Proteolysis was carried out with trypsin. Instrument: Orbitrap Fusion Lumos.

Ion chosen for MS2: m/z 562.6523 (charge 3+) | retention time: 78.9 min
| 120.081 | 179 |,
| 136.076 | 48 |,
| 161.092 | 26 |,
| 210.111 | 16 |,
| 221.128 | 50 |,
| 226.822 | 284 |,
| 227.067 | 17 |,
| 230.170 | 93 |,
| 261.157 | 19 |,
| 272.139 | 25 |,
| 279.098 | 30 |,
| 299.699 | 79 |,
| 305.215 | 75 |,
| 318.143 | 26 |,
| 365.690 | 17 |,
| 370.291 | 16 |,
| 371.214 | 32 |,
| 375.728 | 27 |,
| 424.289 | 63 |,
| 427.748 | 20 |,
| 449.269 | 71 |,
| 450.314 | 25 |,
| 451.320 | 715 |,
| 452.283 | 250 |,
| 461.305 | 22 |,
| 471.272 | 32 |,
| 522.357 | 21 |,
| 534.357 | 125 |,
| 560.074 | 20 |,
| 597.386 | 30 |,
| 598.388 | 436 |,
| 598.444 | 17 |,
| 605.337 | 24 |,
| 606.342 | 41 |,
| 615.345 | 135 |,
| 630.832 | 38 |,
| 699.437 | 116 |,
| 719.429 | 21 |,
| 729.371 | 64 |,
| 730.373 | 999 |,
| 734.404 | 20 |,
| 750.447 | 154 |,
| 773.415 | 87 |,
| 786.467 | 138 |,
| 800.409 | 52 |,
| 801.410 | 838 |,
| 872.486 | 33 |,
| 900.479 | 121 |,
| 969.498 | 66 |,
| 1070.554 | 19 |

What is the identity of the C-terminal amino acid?
K = lysine.

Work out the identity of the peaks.
730.373: b3
801.410: b4
451.320: y1
598.388: y2
452.283: b1
120.081: immonium F
786.467: y4
615.345: b2
900.479: b5
699.437: y3
773.415: a4
299.699: y2^2+
305.215: intact tag
969.498: b6-H2O
424.289: a1
136.076: immonium Y
872.486: a5
279.098: YD internal
1070.554: b7-H2O

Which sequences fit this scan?
[TMTpro]-FYDAVSTFK[TMTpro]
Conf.: high

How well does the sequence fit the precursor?
The m/z calculates to 562.6513, so the error is +1.7 ppm.